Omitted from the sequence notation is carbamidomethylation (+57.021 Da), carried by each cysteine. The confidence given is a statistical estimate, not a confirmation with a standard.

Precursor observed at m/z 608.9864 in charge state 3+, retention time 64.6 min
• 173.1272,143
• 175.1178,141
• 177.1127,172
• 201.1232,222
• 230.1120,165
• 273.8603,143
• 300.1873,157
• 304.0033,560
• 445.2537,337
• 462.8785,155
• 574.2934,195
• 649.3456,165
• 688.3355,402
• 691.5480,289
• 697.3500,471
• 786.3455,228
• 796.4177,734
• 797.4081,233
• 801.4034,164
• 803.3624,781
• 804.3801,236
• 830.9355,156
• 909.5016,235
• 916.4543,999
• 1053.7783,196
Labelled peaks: 175.12 = y1, 201.12 = a2, 445.25 = y4, 574.29 = y5, 688.34 = y6, 697.35 = b6, 796.42 = b7, 803.36 = y7, 909.50 = b8, 916.45 = y8
Suggested sequence: DLKPENVLLDNEGNVR, probability 99%
Modified residues: none; Calculated monoisotopic mass: 1823.9377 Da; Precursor mass error: -0.2 ppm

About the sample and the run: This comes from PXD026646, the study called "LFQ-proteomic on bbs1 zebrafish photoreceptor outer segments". Sample organism: Danio rerio. Recorded for this sample: material: photoreceptor outer segments (retina); genotype: bbs1 knockout; time: adult, 5 months; extract: sucrose gradient enriched outer segments. The digestion used trypsin. Fragmentation by HCD; spectra measured on Q Exactive HF.